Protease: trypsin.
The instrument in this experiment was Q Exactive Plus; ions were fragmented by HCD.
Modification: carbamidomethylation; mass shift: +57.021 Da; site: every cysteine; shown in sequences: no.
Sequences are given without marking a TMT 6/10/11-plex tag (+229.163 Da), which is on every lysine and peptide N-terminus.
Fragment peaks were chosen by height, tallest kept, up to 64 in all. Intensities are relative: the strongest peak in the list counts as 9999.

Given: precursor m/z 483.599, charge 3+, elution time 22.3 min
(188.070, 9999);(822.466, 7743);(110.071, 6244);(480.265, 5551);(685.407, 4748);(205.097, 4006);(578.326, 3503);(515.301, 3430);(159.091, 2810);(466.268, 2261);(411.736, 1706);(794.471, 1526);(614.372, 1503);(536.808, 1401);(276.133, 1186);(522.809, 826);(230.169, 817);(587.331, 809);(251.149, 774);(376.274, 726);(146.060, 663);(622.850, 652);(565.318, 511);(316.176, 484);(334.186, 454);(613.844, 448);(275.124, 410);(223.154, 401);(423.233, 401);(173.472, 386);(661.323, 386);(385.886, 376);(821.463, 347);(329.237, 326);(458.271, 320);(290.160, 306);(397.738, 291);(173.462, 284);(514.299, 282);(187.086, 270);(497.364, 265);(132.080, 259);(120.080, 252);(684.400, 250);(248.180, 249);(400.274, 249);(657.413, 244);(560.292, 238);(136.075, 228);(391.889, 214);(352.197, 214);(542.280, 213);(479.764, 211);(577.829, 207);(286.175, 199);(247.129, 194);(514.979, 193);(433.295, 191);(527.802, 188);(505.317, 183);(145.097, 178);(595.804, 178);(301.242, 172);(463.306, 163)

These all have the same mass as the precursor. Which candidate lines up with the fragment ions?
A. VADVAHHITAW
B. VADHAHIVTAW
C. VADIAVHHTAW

Answer: A

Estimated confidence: 99%
Assignments: 822.466 b6 | 110.071 immonium H | 480.265 b7^2 | 685.407 b5 | 205.097 y1 | 578.326 b9-18^2 | 515.301 b3 | 159.091 immonium W | 411.736 b6^2 | 794.471 a6 | 614.372 b4 | 536.808 b8^2 | 276.133 y2 | 230.169 cleaved tag | 587.331 b9^2 | 251.149 internal HI | 622.850 b10^2 | 334.186 internal HIT-18 | 613.844 b10-18^2 | 275.124 internal HH | 223.154 internal HI-28 | 423.233 internal HITA | 329.237 b1 | 187.086 y1-18 | 400.274 b2 | 657.413 a5 | 352.197 internal HIT | 286.175 internal ITA | 247.129 internal HH-28 | 527.802 b8-18^2 | 301.242 a1